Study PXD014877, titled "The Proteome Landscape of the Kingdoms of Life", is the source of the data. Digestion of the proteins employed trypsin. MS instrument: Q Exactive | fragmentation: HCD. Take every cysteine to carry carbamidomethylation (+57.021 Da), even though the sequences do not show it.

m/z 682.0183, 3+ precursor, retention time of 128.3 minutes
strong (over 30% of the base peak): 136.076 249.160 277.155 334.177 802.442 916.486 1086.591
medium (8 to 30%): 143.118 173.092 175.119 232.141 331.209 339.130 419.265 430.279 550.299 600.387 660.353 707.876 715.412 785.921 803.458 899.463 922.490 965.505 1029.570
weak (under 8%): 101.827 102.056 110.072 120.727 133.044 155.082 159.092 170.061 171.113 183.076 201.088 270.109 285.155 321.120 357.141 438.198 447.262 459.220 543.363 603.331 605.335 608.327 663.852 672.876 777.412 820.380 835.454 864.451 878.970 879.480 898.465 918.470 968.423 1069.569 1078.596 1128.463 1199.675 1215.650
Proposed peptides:
* EASSVGVAQHLTNTVFIDR [confident, 99%]
Formula: C88H142N26O30
Calculated mass: 2043.0385 Da
Error: -2.7 ppm
Backbone bonds with an ion: 11 of 18
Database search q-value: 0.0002
Protein's organism: Gallus gallus
Neutral mass: 2043.033 Da
Residues whose order the peaks leave open: E1-A2, G6-V7, A8-Q9, N13-V15, F16-D18
What each peak is: y1 = 175.119; y4 = 550.299; y7 = 864.451; y8 = 965.505; y9 = 1078.596; y10 = 1215.650; y10++ = 608.327; y12++ = 707.876; y14++ = 785.921; y15++ = 835.454; y16++ = 878.970; y17++ = 922.490; b2 = 201.088; y11-NH3++ = 663.852; y14-NH3++ = 777.412; b2-H2O = 183.076; b3-H2O = 270.109; b4-H2O = 357.141; a1 = 102.056; a2 = 173.092; immonium H = 110.072